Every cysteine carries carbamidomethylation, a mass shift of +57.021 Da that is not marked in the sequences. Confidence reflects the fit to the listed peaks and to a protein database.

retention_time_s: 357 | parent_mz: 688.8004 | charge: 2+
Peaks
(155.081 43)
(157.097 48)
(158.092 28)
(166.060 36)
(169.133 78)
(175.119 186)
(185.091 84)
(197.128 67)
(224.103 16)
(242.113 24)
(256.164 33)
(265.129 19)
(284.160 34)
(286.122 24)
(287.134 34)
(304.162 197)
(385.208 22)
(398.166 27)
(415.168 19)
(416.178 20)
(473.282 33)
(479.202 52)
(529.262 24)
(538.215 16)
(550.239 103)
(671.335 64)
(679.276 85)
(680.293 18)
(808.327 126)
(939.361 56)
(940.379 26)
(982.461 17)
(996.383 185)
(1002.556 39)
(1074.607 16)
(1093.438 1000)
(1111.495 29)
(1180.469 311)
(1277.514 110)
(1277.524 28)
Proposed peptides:
1. VPSPGMEEAGCSR, 0.99
Precursor mass error: +0.2 ppm | Matched intensity: 78% | Cleavages seen: 10 of 12 | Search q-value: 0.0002 | Neutral mass: 1375.586 Da | Order not fixed by the main ion series: G10-S12
What each peak is:
155.08	internal PG
157.10	internal PS-CO
158.09	y1-NH3
169.13	a2
175.12	y1
185.09	internal PS
197.13	b2
224.10	internal SPG-H2O
242.11	internal SPG
256.16	a3
284.16	b3
286.12	internal PGM
479.20	y4
538.22	y10-H2O 2+
550.24	y5
679.28	y6
808.33	y7
939.36	y8
996.38	y9
1093.44	y10
1180.47	y11
1277.52	y12

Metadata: The protein sample was treated with trypsin for digestion. Recorded on Orbitrap Fusion Lumos.